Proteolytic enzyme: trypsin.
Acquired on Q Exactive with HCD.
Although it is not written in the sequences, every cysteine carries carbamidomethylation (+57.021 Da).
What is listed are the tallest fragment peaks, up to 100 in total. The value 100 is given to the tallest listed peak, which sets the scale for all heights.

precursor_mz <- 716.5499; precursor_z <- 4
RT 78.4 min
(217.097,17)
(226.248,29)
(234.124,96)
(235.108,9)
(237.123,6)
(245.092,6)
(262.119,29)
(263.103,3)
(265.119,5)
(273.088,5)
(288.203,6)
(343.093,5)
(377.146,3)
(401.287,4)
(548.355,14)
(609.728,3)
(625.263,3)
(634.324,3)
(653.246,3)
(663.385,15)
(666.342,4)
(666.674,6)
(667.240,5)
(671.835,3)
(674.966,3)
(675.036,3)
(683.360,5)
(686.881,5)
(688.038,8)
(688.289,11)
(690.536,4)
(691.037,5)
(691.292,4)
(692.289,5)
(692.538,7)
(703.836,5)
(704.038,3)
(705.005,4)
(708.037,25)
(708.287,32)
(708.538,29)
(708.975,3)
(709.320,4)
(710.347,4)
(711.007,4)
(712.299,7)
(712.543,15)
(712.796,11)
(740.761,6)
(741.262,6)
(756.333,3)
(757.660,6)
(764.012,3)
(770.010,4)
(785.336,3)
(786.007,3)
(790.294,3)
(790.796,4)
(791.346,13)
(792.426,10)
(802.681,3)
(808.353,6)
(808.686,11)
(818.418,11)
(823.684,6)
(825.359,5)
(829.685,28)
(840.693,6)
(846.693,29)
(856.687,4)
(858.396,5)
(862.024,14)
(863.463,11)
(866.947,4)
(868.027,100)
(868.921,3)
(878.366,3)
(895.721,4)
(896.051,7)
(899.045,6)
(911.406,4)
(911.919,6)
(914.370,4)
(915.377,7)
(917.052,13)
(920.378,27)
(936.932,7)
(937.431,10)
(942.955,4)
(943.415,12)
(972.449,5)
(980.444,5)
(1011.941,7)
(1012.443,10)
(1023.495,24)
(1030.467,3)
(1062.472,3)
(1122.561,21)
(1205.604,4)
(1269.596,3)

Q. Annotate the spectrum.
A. {"y2": 288.20, "y3": 401.29, "y4": 548.36, "y5": 663.39, "y6": 792.43, "y7": 863.46, "y8": 1023.50, "y9": 1122.56, "y10": 1269.60, "y11²⁺": 703.84, "y16²⁺": 943.42, "y17²⁺": 1011.94, "y17³⁺": 674.97, "y18²⁺": 1062.47, "y19³⁺": 757.66, "y20³⁺": 791.35, "y21³⁺": 829.69, "y22³⁺": 868.03, "y23³⁺": 917.05, "y23⁴⁺": 688.04, "b2": 262.12, "b3": 377.15, "y10-CH4SO": 1205.60, "y11-CH4SO²⁺": 671.84, "y18-CH4SO²⁺": 1030.47, "b2-NH3": 245.09, "b8-CH4SO": 914.37, "a2": 234.12, "precursor-NH3⁴⁺": 712.30, "FD-CO internal": 235.11, "FD internal": 263.10, "y23⁴⁺ M+1": 688.29, "precursor-NH3⁴⁺ M+1": 712.54, "precursor-NH3⁴⁺ M+2": 712.80, "y17²⁺ M+1": 1012.44}

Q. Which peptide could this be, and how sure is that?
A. NFDDTM[+15.9949]THGGYSDHM[+15.9949]VCAEDFIIR (high, 99%)